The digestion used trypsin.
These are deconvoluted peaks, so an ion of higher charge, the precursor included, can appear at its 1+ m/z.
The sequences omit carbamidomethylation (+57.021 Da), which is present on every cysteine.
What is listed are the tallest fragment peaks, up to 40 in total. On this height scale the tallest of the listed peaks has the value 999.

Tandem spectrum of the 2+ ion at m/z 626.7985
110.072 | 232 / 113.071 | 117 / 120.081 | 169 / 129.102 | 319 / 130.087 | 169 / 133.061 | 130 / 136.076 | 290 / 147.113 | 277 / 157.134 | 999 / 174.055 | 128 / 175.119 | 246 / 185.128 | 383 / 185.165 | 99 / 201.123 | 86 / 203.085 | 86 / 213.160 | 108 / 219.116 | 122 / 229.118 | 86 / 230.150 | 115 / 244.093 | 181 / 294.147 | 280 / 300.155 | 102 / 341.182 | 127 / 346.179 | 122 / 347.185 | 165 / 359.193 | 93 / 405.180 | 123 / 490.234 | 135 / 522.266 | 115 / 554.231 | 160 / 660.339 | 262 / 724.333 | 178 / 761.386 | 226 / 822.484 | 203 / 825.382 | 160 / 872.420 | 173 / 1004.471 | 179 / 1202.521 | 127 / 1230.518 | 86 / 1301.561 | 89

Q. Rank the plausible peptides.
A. {"ALDQTGLMEM[Oxidation]K": "98%"}

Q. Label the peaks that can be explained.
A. 147.113: y1, 294.147: y2, 554.231: y4, 724.333: y6, 825.382: y7, 185.128: b2, 300.155: b3, 129.102: y1-H2O, 130.087: y1-NH3, 230.150: y2-CH4SO, 359.193: y3-CH4SO, 405.180: y3-H2O, 490.234: y4-CH4SO, 660.339: y6-CH4SO, 761.386: y7-CH4SO, 1004.471: y9-CH4SO, 157.134: a2